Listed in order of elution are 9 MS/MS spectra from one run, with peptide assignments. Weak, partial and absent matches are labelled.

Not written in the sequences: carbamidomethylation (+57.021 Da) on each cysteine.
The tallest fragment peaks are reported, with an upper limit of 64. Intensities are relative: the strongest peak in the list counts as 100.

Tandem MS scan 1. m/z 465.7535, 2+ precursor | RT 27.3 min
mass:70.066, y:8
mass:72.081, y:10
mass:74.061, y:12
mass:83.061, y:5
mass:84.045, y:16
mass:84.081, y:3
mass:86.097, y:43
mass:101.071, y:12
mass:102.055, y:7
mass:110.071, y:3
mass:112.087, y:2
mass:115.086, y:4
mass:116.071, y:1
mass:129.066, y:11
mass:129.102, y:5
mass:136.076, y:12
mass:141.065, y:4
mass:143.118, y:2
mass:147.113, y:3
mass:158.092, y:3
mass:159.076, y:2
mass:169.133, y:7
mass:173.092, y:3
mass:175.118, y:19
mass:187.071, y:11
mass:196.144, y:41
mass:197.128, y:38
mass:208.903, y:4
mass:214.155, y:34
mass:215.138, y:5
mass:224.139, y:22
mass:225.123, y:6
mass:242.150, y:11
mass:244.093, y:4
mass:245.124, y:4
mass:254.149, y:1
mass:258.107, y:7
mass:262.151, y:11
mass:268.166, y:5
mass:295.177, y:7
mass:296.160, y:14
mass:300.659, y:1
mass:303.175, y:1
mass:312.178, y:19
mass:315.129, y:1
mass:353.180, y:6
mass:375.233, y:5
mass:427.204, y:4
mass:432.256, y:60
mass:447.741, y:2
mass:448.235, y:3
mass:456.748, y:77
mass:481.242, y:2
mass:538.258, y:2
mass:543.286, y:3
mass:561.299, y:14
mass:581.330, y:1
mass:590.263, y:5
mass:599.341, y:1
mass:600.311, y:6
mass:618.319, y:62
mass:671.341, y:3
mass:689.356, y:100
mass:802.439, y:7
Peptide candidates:
1. QLAGEGLSR 0.99
Share of listed intensity explained: 74%
Bond coverage: 8 of 8
Marked peaks:
mass:70.066, y:8, label:?
mass:72.081, y:10, label:?
mass:74.061, y:12, label:?
mass:83.061, y:5, label:?
mass:84.045, y:16, label:immonium E-H2O
mass:84.081, y:3, label:?
mass:86.097, y:43, label:immonium L/I
mass:101.071, y:12, label:a1
mass:102.055, y:7, label:immonium E
mass:110.071, y:3, label:?
mass:112.087, y:2, label:immonium R-NH3
mass:115.086, y:4, label:?
mass:116.071, y:1, label:?
mass:129.066, y:11, label:internal AG
mass:129.102, y:5, label:?
mass:136.076, y:12, label:?
mass:141.065, y:4, label:?
mass:143.118, y:2, label:?
mass:147.113, y:3, label:?
mass:158.092, y:3, label:y1-NH3
mass:159.076, y:2, label:internal GE-CO
mass:169.133, y:7, label:?
mass:173.092, y:3, label:?
mass:175.118, y:19, label:y1
mass:187.071, y:11, label:internal GE
mass:196.144, y:41, label:?
mass:197.128, y:38, label:?
mass:208.903, y:4, label:?
mass:214.155, y:34, label:a2
mass:215.138, y:5, label:?
mass:224.139, y:22, label:b2-H2O
mass:225.123, y:6, label:b2-NH3
mass:242.150, y:11, label:b2
mass:244.093, y:4, label:internal GEG
mass:245.124, y:4, label:y2-NH3
mass:254.149, y:1, label:?
mass:258.107, y:7, label:internal AGE
mass:262.151, y:11, label:y2
mass:268.166, y:5, label:?
mass:295.177, y:7, label:b3-H2O
mass:296.160, y:14, label:b3-NH3
mass:300.659, y:1, label:y6-H2O²⁺
mass:303.175, y:1, label:?
mass:312.178, y:19, label:?
mass:315.129, y:1, label:internal AGEG
mass:353.180, y:6, label:b4-NH3
mass:375.233, y:5, label:y3
mass:427.204, y:4, label:?
mass:432.256, y:60, label:y4
mass:447.741, y:2, label:?
mass:448.235, y:3, label:?
mass:456.748, y:77, label:p-H2O²⁺
mass:481.242, y:2, label:b5-H2O
mass:538.258, y:2, label:b6-H2O
mass:543.286, y:3, label:y5-H2O
mass:561.299, y:14, label:y5
mass:581.330, y:1, label:?
mass:590.263, y:5, label:?
mass:599.341, y:1, label:?
mass:600.311, y:6, label:y6-H2O
mass:618.319, y:62, label:y6
mass:671.341, y:3, label:y7-H2O
mass:689.356, y:100, label:y7
mass:802.439, y:7, label:y8

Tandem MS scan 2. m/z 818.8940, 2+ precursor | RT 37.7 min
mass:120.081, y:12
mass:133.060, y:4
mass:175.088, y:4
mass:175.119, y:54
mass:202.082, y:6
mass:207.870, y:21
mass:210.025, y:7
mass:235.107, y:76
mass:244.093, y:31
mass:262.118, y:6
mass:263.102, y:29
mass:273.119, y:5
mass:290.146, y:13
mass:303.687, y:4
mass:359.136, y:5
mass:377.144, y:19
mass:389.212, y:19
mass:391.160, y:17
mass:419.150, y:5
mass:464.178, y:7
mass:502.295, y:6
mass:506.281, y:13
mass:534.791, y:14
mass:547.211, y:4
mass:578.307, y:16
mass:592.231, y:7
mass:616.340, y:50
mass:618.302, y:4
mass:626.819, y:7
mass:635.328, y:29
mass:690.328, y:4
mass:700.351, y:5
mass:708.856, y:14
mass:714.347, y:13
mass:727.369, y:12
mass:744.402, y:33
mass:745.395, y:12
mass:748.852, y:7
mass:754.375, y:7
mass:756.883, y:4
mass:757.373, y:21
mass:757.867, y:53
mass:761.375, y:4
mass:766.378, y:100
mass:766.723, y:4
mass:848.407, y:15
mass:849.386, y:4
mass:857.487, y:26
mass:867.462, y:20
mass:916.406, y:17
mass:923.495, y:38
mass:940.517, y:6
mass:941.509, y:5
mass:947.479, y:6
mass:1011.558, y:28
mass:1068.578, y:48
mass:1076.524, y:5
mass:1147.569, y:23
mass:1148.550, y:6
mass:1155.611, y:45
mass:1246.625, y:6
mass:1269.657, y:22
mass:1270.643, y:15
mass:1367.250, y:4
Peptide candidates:
1. DQFVAEVSASEGQAAK 0.90
Share of listed intensity explained: 11%
Bond coverage: 8 of 15
Marked peaks:
mass:120.081, y:12, label:immonium F
mass:133.060, y:4, label:?
mass:175.088, y:4, label:?
mass:175.119, y:54, label:?
mass:202.082, y:6, label:?
mass:207.870, y:21, label:?
mass:210.025, y:7, label:?
mass:235.107, y:76, label:?
mass:244.093, y:31, label:b2
mass:262.118, y:6, label:?
mass:263.102, y:29, label:?
mass:273.119, y:5, label:?
mass:290.146, y:13, label:?
mass:303.687, y:4, label:?
mass:359.136, y:5, label:?
mass:377.144, y:19, label:?
mass:389.212, y:19, label:?
mass:391.160, y:17, label:b3
mass:419.150, y:5, label:?
mass:464.178, y:7, label:?
mass:502.295, y:6, label:?
mass:506.281, y:13, label:?
mass:534.791, y:14, label:?
mass:547.211, y:4, label:?
mass:578.307, y:16, label:?
mass:592.231, y:7, label:?
mass:616.340, y:50, label:?
mass:618.302, y:4, label:?
mass:626.819, y:7, label:?
mass:635.328, y:29, label:?
mass:690.328, y:4, label:y7
mass:700.351, y:5, label:?
mass:708.856, y:14, label:?
mass:714.347, y:13, label:?
mass:727.369, y:12, label:?
mass:744.402, y:33, label:?
mass:745.395, y:12, label:?
mass:748.852, y:7, label:?
mass:754.375, y:7, label:?
mass:756.883, y:4, label:?
mass:757.373, y:21, label:?
mass:757.867, y:53, label:?
mass:761.375, y:4, label:y8
mass:766.378, y:100, label:?
mass:766.723, y:4, label:?
mass:848.407, y:15, label:y9
mass:849.386, y:4, label:?
mass:857.487, y:26, label:?
mass:867.462, y:20, label:?
mass:916.406, y:17, label:?
mass:923.495, y:38, label:?
mass:940.517, y:6, label:?
mass:941.509, y:5, label:?
mass:947.479, y:6, label:y10
mass:1011.558, y:28, label:?
mass:1068.578, y:48, label:?
mass:1076.524, y:5, label:y11
mass:1147.569, y:23, label:y12
mass:1148.550, y:6, label:?
mass:1155.611, y:45, label:?
mass:1246.625, y:6, label:y13
mass:1269.657, y:22, label:?
mass:1270.643, y:15, label:?
mass:1367.250, y:4, label:?

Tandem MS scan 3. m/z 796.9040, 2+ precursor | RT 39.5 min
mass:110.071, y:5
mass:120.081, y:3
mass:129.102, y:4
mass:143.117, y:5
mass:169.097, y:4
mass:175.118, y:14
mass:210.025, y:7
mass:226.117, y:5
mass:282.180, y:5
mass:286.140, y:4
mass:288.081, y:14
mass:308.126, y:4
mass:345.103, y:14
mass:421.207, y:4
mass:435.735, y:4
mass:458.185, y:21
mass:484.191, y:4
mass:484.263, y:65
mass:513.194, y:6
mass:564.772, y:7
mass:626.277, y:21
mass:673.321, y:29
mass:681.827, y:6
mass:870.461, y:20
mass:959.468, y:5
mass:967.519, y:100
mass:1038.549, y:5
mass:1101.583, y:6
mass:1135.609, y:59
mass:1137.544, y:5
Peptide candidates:
1. LGDGDPAPPAEADLVR 0.90
Share of listed intensity explained: 77%
Bond coverage: 6 of 15
Marked peaks:
mass:110.071, y:5, label:?
mass:120.081, y:3, label:?
mass:129.102, y:4, label:?
mass:143.117, y:5, label:a2
mass:169.097, y:4, label:internal PA
mass:175.118, y:14, label:y1
mass:210.025, y:7, label:?
mass:226.117, y:5, label:?
mass:282.180, y:5, label:?
mass:286.140, y:4, label:b3
mass:288.081, y:14, label:internal DGD
mass:308.126, y:4, label:?
mass:345.103, y:14, label:internal GDGD
mass:421.207, y:4, label:?
mass:435.735, y:4, label:y8²⁺
mass:458.185, y:21, label:b5
mass:484.191, y:4, label:?
mass:484.263, y:65, label:y9²⁺
mass:513.194, y:6, label:?
mass:564.772, y:7, label:?
mass:626.277, y:21, label:b7
mass:673.321, y:29, label:?
mass:681.827, y:6, label:?
mass:870.461, y:20, label:y8
mass:959.468, y:5, label:?
mass:967.519, y:100, label:y9
mass:1038.549, y:5, label:y10
mass:1101.583, y:6, label:?
mass:1135.609, y:59, label:y11
mass:1137.544, y:5, label:?

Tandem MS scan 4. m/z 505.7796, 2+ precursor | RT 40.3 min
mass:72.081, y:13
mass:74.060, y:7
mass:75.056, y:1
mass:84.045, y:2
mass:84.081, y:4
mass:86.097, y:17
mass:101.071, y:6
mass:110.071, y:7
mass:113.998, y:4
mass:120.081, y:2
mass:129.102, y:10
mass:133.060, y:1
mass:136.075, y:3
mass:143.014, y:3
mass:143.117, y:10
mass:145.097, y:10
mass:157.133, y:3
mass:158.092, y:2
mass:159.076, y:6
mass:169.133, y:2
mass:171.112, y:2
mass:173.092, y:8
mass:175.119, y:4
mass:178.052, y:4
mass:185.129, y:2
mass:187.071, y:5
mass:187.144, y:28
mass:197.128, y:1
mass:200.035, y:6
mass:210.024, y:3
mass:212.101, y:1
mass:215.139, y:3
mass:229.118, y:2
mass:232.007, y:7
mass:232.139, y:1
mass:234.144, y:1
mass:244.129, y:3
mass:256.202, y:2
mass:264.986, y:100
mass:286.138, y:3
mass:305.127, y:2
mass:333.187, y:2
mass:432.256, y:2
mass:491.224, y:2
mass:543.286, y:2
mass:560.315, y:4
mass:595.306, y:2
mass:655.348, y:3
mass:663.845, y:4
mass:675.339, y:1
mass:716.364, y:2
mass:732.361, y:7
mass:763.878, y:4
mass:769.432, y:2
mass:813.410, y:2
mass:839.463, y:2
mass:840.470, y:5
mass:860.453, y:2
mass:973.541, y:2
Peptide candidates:
1. TAALSYGLSK 0.90
Share of listed intensity explained: 18%
Bond coverage: 3 of 9
Marked peaks:
mass:72.081, y:13, label:?
mass:74.060, y:7, label:a1
mass:75.056, y:1, label:?
mass:84.045, y:2, label:?
mass:84.081, y:4, label:immonium K-NH3
mass:86.097, y:17, label:immonium L/I
mass:101.071, y:6, label:?
mass:110.071, y:7, label:?
mass:113.998, y:4, label:?
mass:120.081, y:2, label:?
mass:129.102, y:10, label:y1-H2O
mass:133.060, y:1, label:?
mass:136.075, y:3, label:immonium Y
mass:143.014, y:3, label:?
mass:143.117, y:10, label:?
mass:145.097, y:10, label:a2
mass:157.133, y:3, label:?
mass:158.092, y:2, label:?
mass:159.076, y:6, label:?
mass:169.133, y:2, label:?
mass:171.112, y:2, label:?
mass:173.092, y:8, label:b2
mass:175.119, y:4, label:?
mass:178.052, y:4, label:?
mass:185.129, y:2, label:?
mass:187.071, y:5, label:?
mass:187.144, y:28, label:?
mass:197.128, y:1, label:?
mass:200.035, y:6, label:?
mass:210.024, y:3, label:?
mass:212.101, y:1, label:?
mass:215.139, y:3, label:?
mass:229.118, y:2, label:?
mass:232.007, y:7, label:?
mass:232.139, y:1, label:?
mass:234.144, y:1, label:y2
mass:244.129, y:3, label:b3
mass:256.202, y:2, label:?
mass:264.986, y:100, label:?
mass:286.138, y:3, label:?
mass:305.127, y:2, label:?
mass:333.187, y:2, label:?
mass:432.256, y:2, label:?
mass:491.224, y:2, label:?
mass:543.286, y:2, label:?
mass:560.315, y:4, label:?
mass:595.306, y:2, label:?
mass:655.348, y:3, label:?
mass:663.845, y:4, label:?
mass:675.339, y:1, label:?
mass:716.364, y:2, label:?
mass:732.361, y:7, label:?
mass:763.878, y:4, label:?
mass:769.432, y:2, label:?
mass:813.410, y:2, label:?
mass:839.463, y:2, label:?
mass:840.470, y:5, label:?
mass:860.453, y:2, label:?
mass:973.541, y:2, label:?

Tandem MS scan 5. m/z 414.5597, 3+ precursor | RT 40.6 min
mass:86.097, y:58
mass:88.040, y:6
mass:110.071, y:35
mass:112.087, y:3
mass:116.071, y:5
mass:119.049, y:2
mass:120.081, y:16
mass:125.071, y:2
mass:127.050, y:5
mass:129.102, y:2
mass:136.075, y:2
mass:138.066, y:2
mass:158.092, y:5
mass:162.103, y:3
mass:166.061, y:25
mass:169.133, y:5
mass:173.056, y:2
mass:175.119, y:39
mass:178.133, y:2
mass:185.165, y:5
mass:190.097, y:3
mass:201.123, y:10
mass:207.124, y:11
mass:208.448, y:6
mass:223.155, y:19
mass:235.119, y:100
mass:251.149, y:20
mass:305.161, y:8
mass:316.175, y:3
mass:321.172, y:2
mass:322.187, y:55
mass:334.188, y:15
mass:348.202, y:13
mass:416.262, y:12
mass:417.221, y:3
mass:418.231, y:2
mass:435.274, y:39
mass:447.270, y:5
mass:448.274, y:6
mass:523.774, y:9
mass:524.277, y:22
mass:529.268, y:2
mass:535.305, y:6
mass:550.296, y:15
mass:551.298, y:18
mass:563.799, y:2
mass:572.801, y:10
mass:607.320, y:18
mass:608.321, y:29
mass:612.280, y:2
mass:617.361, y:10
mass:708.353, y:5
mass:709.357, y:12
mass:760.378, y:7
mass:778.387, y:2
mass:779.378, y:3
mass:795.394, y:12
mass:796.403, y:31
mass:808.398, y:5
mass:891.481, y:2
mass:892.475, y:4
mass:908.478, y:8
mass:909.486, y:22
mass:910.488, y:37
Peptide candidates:
1. VPHISTGDLFR 0.99
Share of listed intensity explained: 42%
Bond coverage: 7 of 10
Marked peaks:
mass:86.097, y:58, label:immonium L/I
mass:88.040, y:6, label:immonium D
mass:110.071, y:35, label:immonium H
mass:112.087, y:3, label:immonium R-NH3
mass:116.071, y:5, label:?
mass:119.049, y:2, label:?
mass:120.081, y:16, label:immonium F
mass:125.071, y:2, label:?
mass:127.050, y:5, label:?
mass:129.102, y:2, label:?
mass:136.075, y:2, label:?
mass:138.066, y:2, label:?
mass:158.092, y:5, label:y1-NH3
mass:162.103, y:3, label:?
mass:166.061, y:25, label:?
mass:169.133, y:5, label:a2
mass:173.056, y:2, label:?
mass:175.119, y:39, label:y1
mass:178.133, y:2, label:?
mass:185.165, y:5, label:?
mass:190.097, y:3, label:?
mass:201.123, y:10, label:?
mass:207.124, y:11, label:?
mass:208.448, y:6, label:?
mass:223.155, y:19, label:?
mass:235.119, y:100, label:?
mass:251.149, y:20, label:?
mass:305.161, y:8, label:y2-NH3
mass:316.175, y:3, label:b3-H2O
mass:321.172, y:2, label:?
mass:322.187, y:55, label:y2
mass:334.188, y:15, label:b3
mass:348.202, y:13, label:internal PHI
mass:416.262, y:12, label:?
mass:417.221, y:3, label:?
mass:418.231, y:2, label:?
mass:435.274, y:39, label:y3
mass:447.270, y:5, label:b4
mass:448.274, y:6, label:?
mass:523.774, y:9, label:?
mass:524.277, y:22, label:?
mass:529.268, y:2, label:?
mass:535.305, y:6, label:?
mass:550.296, y:15, label:y4
mass:551.298, y:18, label:?
mass:563.799, y:2, label:?
mass:572.801, y:10, label:?
mass:607.320, y:18, label:y5
mass:608.321, y:29, label:?
mass:612.280, y:2, label:?
mass:617.361, y:10, label:?
mass:708.353, y:5, label:?
mass:709.357, y:12, label:?
mass:760.378, y:7, label:?
mass:778.387, y:2, label:?
mass:779.378, y:3, label:?
mass:795.394, y:12, label:y7
mass:796.403, y:31, label:?
mass:808.398, y:5, label:?
mass:891.481, y:2, label:?
mass:892.475, y:4, label:?
mass:908.478, y:8, label:y8
mass:909.486, y:22, label:?
mass:910.488, y:37, label:?

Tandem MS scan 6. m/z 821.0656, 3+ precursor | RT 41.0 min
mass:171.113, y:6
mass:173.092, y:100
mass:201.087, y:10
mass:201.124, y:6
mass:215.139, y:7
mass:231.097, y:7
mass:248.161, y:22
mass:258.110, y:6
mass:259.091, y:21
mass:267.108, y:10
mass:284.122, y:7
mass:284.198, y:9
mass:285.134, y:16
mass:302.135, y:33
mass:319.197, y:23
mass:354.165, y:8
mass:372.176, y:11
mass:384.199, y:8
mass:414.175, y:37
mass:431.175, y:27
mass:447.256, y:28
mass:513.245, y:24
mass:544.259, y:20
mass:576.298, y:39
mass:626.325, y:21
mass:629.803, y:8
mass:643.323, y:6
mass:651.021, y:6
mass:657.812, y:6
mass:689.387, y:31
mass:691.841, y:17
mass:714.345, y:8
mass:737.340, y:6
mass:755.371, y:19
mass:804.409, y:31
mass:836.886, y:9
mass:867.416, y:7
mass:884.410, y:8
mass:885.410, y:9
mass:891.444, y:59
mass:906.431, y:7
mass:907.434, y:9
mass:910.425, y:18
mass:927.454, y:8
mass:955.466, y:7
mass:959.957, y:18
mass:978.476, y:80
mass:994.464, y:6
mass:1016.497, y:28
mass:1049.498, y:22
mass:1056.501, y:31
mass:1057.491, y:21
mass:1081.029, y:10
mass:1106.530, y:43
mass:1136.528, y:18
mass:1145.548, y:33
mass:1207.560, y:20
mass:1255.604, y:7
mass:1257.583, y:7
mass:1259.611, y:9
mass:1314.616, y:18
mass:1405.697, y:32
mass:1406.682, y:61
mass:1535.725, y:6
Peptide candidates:
1. TAEELVFHEPTTGASSDIEQATK 0.99
Share of listed intensity explained: 65%
Bond coverage: 17 of 22
Marked peaks:
mass:171.113, y:6, label:?
mass:173.092, y:100, label:b2
mass:201.087, y:10, label:internal AE
mass:201.124, y:6, label:?
mass:215.139, y:7, label:?
mass:231.097, y:7, label:internal EE-CO
mass:248.161, y:22, label:y2
mass:258.110, y:6, label:internal EQ
mass:259.091, y:21, label:internal EE
mass:267.108, y:10, label:internal HE
mass:284.122, y:7, label:b3-H2O
mass:284.198, y:9, label:?
mass:285.134, y:16, label:internal FH
mass:302.135, y:33, label:b3
mass:319.197, y:23, label:y3
mass:354.165, y:8, label:internal EEL-H2O
mass:372.176, y:11, label:internal EEL
mass:384.199, y:8, label:?
mass:414.175, y:37, label:internal FHE
mass:431.175, y:27, label:b4
mass:447.256, y:28, label:y4
mass:513.245, y:24, label:internal VFHE
mass:544.259, y:20, label:b5
mass:576.298, y:39, label:y5
mass:626.325, y:21, label:?
mass:629.803, y:8, label:?
mass:643.323, y:6, label:b6
mass:651.021, y:6, label:?
mass:657.812, y:6, label:?
mass:689.387, y:31, label:y6
mass:691.841, y:17, label:?
mass:714.345, y:8, label:?
mass:737.340, y:6, label:?
mass:755.371, y:19, label:?
mass:804.409, y:31, label:y7
mass:836.886, y:9, label:?
mass:867.416, y:7, label:?
mass:884.410, y:8, label:?
mass:885.410, y:9, label:?
mass:891.444, y:59, label:y8
mass:906.431, y:7, label:?
mass:907.434, y:9, label:?
mass:910.425, y:18, label:?
mass:927.454, y:8, label:b8
mass:955.466, y:7, label:?
mass:959.957, y:18, label:?
mass:978.476, y:80, label:y9
mass:994.464, y:6, label:?
mass:1016.497, y:28, label:?
mass:1049.498, y:22, label:y10
mass:1056.501, y:31, label:b9
mass:1057.491, y:21, label:?
mass:1081.029, y:10, label:?
mass:1106.530, y:43, label:y11
mass:1136.528, y:18, label:y21-NH3²⁺
mass:1145.548, y:33, label:?
mass:1207.560, y:20, label:?
mass:1255.604, y:7, label:?
mass:1257.583, y:7, label:?
mass:1259.611, y:9, label:?
mass:1314.616, y:18, label:?
mass:1405.697, y:32, label:y14
mass:1406.682, y:61, label:?
mass:1535.725, y:6, label:?

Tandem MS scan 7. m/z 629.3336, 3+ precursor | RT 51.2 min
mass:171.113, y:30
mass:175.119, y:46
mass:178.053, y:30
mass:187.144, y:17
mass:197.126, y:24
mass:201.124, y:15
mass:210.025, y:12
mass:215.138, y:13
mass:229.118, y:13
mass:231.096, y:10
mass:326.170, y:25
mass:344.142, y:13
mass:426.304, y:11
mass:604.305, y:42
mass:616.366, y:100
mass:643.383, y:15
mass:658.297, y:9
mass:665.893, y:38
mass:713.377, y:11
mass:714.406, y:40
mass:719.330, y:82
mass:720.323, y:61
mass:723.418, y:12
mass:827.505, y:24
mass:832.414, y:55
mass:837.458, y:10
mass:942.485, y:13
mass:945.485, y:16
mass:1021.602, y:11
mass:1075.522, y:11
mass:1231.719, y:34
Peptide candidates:
1. VALGLGSDVEILDTNVDR 0.90
Share of listed intensity explained: 35%
Bond coverage: 7 of 17
Marked peaks:
mass:171.113, y:30, label:b2
mass:175.119, y:46, label:y1
mass:178.053, y:30, label:?
mass:187.144, y:17, label:?
mass:197.126, y:24, label:?
mass:201.124, y:15, label:?
mass:210.025, y:12, label:?
mass:215.138, y:13, label:?
mass:229.118, y:13, label:?
mass:231.096, y:10, label:?
mass:326.170, y:25, label:?
mass:344.142, y:13, label:internal DVE
mass:426.304, y:11, label:?
mass:604.305, y:42, label:y5
mass:616.366, y:100, label:?
mass:643.383, y:15, label:?
mass:658.297, y:9, label:?
mass:665.893, y:38, label:?
mass:713.377, y:11, label:b8
mass:714.406, y:40, label:?
mass:719.330, y:82, label:y6
mass:720.323, y:61, label:?
mass:723.418, y:12, label:?
mass:827.505, y:24, label:?
mass:832.414, y:55, label:y7
mass:837.458, y:10, label:?
mass:942.485, y:13, label:?
mass:945.485, y:16, label:y8
mass:1021.602, y:11, label:?
mass:1075.522, y:11, label:?
mass:1231.719, y:34, label:?

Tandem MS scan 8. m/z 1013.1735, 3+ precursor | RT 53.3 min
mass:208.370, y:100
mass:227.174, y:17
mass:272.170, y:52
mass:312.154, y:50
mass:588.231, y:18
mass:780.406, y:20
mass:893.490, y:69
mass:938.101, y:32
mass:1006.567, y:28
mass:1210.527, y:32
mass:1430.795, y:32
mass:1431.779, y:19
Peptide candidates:
1. ILPVEDM(ox)PFM(ox)EDGTPVDIILNTHGVPR 0.60
Marked peaks:
mass:208.370, y:100, label:?
mass:227.174, y:17, label:b2
mass:272.170, y:52, label:y2
mass:312.154, y:50, label:internal PVD
mass:588.231, y:18, label:internal PVEDM(ox)
mass:780.406, y:20, label:y7
mass:893.490, y:69, label:y8
mass:938.101, y:32, label:?
mass:1006.567, y:28, label:y9
mass:1210.527, y:32, label:?
mass:1430.795, y:32, label:y13
mass:1431.779, y:19, label:?

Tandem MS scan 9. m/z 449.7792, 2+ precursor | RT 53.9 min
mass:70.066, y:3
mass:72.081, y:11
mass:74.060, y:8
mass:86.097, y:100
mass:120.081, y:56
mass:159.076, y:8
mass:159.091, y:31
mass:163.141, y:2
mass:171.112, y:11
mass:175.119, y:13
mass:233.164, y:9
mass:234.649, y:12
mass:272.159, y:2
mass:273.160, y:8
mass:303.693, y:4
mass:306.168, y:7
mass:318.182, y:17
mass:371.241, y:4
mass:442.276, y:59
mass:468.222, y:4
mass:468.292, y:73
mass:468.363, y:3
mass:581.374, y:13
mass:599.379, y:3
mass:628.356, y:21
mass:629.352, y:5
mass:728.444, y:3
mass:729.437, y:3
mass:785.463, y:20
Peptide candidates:
1. IGFLPPVR 0.99
Share of listed intensity explained: 66%
Bond coverage: 6 of 7
Marked peaks:
mass:70.066, y:3, label:immonium P
mass:72.081, y:11, label:immonium V
mass:74.060, y:8, label:?
mass:86.097, y:100, label:immonium L/I
mass:120.081, y:56, label:immonium F
mass:159.076, y:8, label:?
mass:159.091, y:31, label:?
mass:163.141, y:2, label:?
mass:171.112, y:11, label:b2
mass:175.119, y:13, label:y1
mass:233.164, y:9, label:?
mass:234.649, y:12, label:y4²⁺
mass:272.159, y:2, label:?
mass:273.160, y:8, label:?
mass:303.693, y:4, label:?
mass:306.168, y:7, label:?
mass:318.182, y:17, label:b3
mass:371.241, y:4, label:y3
mass:442.276, y:59, label:?
mass:468.222, y:4, label:?
mass:468.292, y:73, label:y4
mass:468.363, y:3, label:?
mass:581.374, y:13, label:y5
mass:599.379, y:3, label:?
mass:628.356, y:21, label:?
mass:629.352, y:5, label:?
mass:728.444, y:3, label:y6
mass:729.437, y:3, label:?
mass:785.463, y:20, label:y7

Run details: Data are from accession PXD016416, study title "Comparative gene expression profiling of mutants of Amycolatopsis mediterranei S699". The sample originates from Amycolatopsis mediterranei S699. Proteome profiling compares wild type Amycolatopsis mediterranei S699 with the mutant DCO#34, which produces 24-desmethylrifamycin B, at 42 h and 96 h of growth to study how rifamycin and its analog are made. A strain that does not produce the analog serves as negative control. Recorded for this sample: material: cells. Digested with trypsin. Tandem mass spectra were obtained on Q Exactive.